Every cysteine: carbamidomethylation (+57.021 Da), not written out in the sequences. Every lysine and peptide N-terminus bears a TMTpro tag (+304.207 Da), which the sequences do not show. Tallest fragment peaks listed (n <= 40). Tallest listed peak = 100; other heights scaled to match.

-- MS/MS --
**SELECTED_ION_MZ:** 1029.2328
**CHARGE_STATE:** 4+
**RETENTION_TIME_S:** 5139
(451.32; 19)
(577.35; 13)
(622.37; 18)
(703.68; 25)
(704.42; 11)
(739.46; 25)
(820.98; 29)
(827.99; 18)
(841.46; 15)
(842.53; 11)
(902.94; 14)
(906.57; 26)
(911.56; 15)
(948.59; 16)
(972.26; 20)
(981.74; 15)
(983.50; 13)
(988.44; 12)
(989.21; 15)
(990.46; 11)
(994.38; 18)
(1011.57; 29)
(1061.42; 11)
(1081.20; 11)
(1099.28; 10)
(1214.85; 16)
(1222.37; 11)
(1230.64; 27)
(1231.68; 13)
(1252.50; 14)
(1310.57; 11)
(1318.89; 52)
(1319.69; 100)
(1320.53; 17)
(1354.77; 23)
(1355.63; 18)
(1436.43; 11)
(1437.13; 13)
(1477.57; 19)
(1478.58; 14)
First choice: SSWVM[Oxidation]TCAYAPSGNFVACGGLDNM[Oxidation]CSIYNLK
Confidence: 0.60
Lower-ranked matches: something unlisted, probability 0.40
Measured neutral mass: 4112.902 Da
Ion assignments: y1 (451.32); y4 (841.46); y4 M+1 (842.53); y13^2 (902.94); b5 (911.56); b15^2 (990.46); y21^2 (1318.89); y22^2 (1354.77); y23^2 (1436.43); b10 (1477.57); b10 M+1 (1478.58)

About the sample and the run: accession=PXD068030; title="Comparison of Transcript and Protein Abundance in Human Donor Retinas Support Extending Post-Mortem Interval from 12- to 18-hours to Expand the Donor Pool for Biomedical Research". Sample species: Homo sapiens. Experimental condition: material: retina (macular punch inferior to fovea); mixed in multiplex: post-mortem interval 12 h and 18 h, 7 donors; fraction: high pH fraction 31% acetonitrile. Cleaved with trypsin. Fragment spectra were generated by CID and measured on Orbitrap Eclipse. The fragment scans are low resolution (about ±0.5 m/z).